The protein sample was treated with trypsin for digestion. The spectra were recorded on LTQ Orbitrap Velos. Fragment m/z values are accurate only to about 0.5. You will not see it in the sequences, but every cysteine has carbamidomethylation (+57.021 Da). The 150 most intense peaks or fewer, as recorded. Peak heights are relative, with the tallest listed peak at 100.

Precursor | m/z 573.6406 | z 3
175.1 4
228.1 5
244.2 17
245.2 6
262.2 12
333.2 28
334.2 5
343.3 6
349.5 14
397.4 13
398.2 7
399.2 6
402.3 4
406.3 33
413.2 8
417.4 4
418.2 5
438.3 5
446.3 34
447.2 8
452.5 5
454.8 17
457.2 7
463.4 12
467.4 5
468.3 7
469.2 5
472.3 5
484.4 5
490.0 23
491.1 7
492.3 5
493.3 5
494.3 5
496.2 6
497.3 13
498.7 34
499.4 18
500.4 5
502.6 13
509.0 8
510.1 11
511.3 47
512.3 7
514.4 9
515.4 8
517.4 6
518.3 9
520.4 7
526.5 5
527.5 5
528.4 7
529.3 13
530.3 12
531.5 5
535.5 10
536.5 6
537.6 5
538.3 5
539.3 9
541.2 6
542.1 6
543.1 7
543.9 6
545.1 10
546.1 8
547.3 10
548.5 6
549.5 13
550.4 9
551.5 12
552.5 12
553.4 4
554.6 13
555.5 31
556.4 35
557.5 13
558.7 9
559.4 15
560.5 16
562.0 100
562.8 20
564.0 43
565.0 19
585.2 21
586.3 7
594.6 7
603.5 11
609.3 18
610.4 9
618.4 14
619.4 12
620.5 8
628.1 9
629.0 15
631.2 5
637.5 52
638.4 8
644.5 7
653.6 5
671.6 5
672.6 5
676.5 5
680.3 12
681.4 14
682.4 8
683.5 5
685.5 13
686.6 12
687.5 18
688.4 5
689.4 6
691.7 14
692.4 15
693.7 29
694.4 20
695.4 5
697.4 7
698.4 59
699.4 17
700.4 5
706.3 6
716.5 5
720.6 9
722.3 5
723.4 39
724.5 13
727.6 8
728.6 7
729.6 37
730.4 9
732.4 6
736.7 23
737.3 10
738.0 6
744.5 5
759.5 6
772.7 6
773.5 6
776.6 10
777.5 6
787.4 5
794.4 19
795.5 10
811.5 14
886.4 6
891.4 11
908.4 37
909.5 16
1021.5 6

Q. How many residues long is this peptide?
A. Peptide length = 16 residues.

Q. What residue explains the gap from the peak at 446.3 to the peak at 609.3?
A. They sit 163.0 apart, and that matches tyrosine (Y) (residue mass 163.1).

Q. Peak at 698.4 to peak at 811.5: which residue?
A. The distance between the peaks is 113.1, which fits the residue mass of leucine or isoleucine (L/I), 113.1.

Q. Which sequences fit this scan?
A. QASQVAILNANYIASR
Est. probability: 99%

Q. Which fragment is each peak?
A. 175.1 y1, 262.2 y2, 333.2 y3, 446.3 y4, 609.3 y5, 723.4 y6, 794.4 y7, 908.4 y8, 1021.5 y9, 511.3 y9++, 603.5 y11++, 698.4 b7, 811.5 b8, 406.3 b8++, 463.4 b9++, 498.7 b10++, 555.5 b11++, 637.5 b12++, 729.6 b14++, 244.2 y2-H2O, 680.3 b7-H2O, 681.4 b7-NH3, 447.2 y4 isotope, 610.4 y5 isotope, 682.4 b7-NH3 isotope, 699.4 b7 isotope, 724.5 y6 isotope, 795.5 y7 isotope, 909.5 y8 isotope

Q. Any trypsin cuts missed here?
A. The peptide contains none.

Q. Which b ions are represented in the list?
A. b7, b8, b9, b10, b11, b12 and b14.

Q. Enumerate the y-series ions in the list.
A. y1, y2, y3, y4, y5, y6, y7, y8, y9 and y11.